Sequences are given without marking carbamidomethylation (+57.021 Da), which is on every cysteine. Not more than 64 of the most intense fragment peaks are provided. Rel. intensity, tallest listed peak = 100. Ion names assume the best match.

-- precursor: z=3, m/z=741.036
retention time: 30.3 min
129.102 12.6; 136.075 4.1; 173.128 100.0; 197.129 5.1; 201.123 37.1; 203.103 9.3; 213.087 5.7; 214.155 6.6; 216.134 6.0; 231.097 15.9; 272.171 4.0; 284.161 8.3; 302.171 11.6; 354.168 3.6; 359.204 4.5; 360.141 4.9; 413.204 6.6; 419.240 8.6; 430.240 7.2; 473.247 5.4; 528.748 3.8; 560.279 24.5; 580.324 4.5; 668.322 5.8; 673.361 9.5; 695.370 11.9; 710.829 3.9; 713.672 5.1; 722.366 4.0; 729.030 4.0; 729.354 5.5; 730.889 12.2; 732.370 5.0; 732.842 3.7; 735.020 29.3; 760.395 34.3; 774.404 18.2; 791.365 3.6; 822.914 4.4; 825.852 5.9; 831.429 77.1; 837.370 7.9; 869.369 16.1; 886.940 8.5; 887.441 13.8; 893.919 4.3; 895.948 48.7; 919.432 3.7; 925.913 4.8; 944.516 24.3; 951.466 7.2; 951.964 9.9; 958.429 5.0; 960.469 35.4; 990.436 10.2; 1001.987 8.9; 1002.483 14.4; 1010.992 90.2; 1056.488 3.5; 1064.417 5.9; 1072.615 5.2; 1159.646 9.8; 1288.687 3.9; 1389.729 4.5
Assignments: [(173.128, "a2+"), (201.123, "b2+"), (203.103, "TE-CO internal"), (213.087, "TE-H2O internal"), (216.134, "SK internal"), (231.097, "TE internal"), (272.171, "y2+"), (284.161, "b3-H2O+"), (302.171, "b3+"), (359.204, "y3+"), (360.141, "TEE internal"), (413.204, "b4-H2O+"), (473.247, "y4+"), (560.279, "y5+"), (580.324, "y11++"), (673.361, "y6+"), (695.370, "y13++"), (730.889, "y14++"), (760.395, "y7+"), (774.404, "y15++"), (831.429, "y8+"), (886.940, "y17-H2O++"), (887.441, "y17-NH3++"), (895.948, "y17++"), (944.516, "y9+"), (951.466, "y18-H2O++"), (951.964, "y18-NH3++"), (960.469, "y18++"), (1001.987, "y19-H2O++"), (1002.483, "y19-NH3++"), (1010.992, "y19++"), (1072.615, "y10+"), (1159.646, "y11+"), (1288.687, "y12+"), (1389.729, "y13+")]
First choice: SLTEENSATESKIASISNSPR (confidence 99%)
Mods: none
Calculated mass: 2220.0870 Da
Backbone bonds with an ion: 17 of 20
Precursor neutral mass: 2220.086 Da

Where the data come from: The sample: run type: standard. Fragmentation = HCD. These are synthetic peptides, not a digest.